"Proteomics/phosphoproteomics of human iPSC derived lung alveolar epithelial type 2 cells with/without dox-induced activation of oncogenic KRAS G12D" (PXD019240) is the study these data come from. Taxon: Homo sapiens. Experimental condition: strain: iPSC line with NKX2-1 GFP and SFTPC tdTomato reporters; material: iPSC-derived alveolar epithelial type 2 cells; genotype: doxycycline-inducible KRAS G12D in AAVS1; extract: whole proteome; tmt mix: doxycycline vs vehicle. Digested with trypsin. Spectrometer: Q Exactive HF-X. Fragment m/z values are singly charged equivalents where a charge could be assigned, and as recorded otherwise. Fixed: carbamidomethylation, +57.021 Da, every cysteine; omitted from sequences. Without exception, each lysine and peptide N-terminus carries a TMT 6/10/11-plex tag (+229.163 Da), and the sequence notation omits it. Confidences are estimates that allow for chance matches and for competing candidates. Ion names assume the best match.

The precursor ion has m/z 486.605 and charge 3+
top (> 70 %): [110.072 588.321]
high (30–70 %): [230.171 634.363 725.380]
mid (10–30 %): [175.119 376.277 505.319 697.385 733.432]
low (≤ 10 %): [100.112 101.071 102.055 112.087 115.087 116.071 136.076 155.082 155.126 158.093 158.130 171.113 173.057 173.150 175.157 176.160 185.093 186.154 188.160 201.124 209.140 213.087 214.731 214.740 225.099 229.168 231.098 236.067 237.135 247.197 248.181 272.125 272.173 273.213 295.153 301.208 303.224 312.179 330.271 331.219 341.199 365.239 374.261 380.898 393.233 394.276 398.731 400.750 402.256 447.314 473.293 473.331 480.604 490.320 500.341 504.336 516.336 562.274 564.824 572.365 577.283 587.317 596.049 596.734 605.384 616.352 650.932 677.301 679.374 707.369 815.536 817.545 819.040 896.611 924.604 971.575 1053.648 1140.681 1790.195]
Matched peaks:
y1 +K	376.277
y2 +E	505.319
y3 +E	634.363
y4 +V	733.432
b1 +T	331.219
b2 +A	402.256
b3 +A	473.293
b4 +D	588.321
b5 +H	725.380
y3-H2O	616.352
b5-H2O	707.369
a1	303.224
a2	374.261
a5	697.385
precursor-H2O^3	480.604
internal-HV-CO	209.140
internal-HV	237.135
Imm-E	102.055
Imm-H	110.072
tag ion	230.171
Shortlist:
  TAADHVEEK | 0.99
Mods: only the fixed ones | Formula: C57[13C]8H106N14[15N]2O21 | Monoisotopic mass: 1456.7928 Da | Intensity explained: 71% | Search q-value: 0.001 | Protein: Rab GTPase-binding effector protein 1 (RABEP1, Q15276) | Protein positions: 693-701 | Taxon: Homo sapiens | Precursor neutral mass: 1456.793 Da | Order taken from the database: none